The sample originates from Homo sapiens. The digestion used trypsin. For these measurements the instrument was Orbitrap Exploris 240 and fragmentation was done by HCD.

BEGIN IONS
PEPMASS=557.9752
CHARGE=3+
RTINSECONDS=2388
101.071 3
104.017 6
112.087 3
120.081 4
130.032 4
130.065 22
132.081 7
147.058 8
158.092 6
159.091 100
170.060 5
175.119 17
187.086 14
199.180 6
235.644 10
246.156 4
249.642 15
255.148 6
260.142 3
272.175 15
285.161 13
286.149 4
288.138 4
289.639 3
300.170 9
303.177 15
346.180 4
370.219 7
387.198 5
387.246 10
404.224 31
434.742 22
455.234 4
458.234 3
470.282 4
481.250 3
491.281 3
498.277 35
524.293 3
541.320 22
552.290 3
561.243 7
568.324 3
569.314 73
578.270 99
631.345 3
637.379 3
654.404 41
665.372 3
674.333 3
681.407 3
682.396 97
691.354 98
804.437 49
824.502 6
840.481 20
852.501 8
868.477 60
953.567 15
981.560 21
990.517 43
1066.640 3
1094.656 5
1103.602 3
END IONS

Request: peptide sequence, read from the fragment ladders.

Given a precursor m/z of 557.9752 and a charge of 3+, the neutral mass equals 1670.904 Da.

y series read C-terminus first; origin at water plus a proton (19.018):
y1 175.119: +156.101 = R
y2 246.156: +71.037 = A
y3 303.177: +57.021 = G
y4 404.224: +101.047 = T
y 578.270: +174.046 = perhaps S + S
y 691.354: +113.084 = L/I
y 804.437: +113.083 = L/I
y 990.517: +186.080 = W
y 1103.602: +113.085 = L/I
Delta (MH+ - last y): 568.31 = an open gap

b ions: N-terminus first, starting mass one proton (1.007):
b 370.219: +369.212 = an open gap
b 498.277: +128.058 = Q
b 569.314: +71.037 = A
b 682.396: +113.082 = L/I
b 868.477: +186.081 = W
b 981.560: +113.083 = L/I

Reading, N- to C-terminus: (369.212 Da)QALWLL(174.046 Da)TGAR (unresolved stretches are given as masses). Leu and Ile weigh the same, so both are written L.

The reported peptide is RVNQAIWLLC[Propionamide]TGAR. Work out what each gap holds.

369.212 Da is RVN, whose residues add up to 369.212.
174.046 Da is C[Propionamide], whose residues add up to 174.046.
Its calculated mass is 1670.904 Da, and the precursor gives 1670.904.

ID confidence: 90%
Fragment matches: y(1) at 175.119, y(2) at 246.156, y(3) at 303.177, y(4) at 404.224, y(5) at 578.270, y(5)++ at 289.639, y(6) at 691.354, y(6)++ at 346.180, y(7) at 804.437, y(8) at 990.517, y(9) at 1103.602, b(3) at 370.219, b(4) at 498.277, b(4)++ at 249.642, b(5) at 569.314, b(5)++ at 285.161, b(6) at 682.396, b(7) at 868.477, b(7)++ at 434.742, b(8) at 981.560, b(8)++ at 491.281, y(1)-NH3 at 158.092, y(3)-NH3 at 286.149, y(4)-NH3 at 387.198, y(5)-NH3 at 561.243, y(6)-NH3 at 674.333, b(2)-NH3++ at 120.081, b(4)-NH3 at 481.250, b(6)-NH3 at 665.372, a(4) at 470.282, a(5) at 541.320, a(6) at 654.404, a(7) at 840.481, a(8) at 953.567, int LC[Propionamide]-CO at 260.142, int IW-CO at 272.175, int LC[Propionamide] at 288.138, int IW at 300.170, immonium Q at 101.071, immonium R-NH3 at 112.087, immonium W at 159.091